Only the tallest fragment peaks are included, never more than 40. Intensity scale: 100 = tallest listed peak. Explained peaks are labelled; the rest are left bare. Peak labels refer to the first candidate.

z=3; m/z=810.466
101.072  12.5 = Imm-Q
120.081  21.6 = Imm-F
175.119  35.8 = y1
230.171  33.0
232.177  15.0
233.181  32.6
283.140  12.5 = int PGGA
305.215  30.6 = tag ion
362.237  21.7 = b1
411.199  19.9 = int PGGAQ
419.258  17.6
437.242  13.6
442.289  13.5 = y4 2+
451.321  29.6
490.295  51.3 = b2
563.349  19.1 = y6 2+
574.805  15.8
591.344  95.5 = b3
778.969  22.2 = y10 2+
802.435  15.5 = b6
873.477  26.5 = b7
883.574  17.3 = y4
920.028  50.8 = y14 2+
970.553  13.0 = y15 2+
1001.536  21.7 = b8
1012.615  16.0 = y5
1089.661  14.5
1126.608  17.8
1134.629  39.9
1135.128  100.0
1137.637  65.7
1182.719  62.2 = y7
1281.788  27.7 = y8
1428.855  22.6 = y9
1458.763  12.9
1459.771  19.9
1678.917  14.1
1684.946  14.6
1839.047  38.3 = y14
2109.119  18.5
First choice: [+304.2071]-GQTPGGAQFVGLELYK[+304.2071]R
Confidence: 99%
Chemical formula: C98[13C]14H179N25[15N]4O30
Explained intensity: 58%
From protein: Cullin-1 (CUL1, Q13616)
Organism: Homo sapiens
Neutral mass: 2428.376 Da
Order taken from the database: P4-G6, L14-K16

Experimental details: Species: Homo sapiens. Sample conditions: material: cells; health: childhood B cell precursor acute lymphoblastic leukemia; extract: soluble protein after heat treatment; fraction: 56. For digestion, trypsin was used. MS/MS on Q Exactive HF, fragmentation by HCD.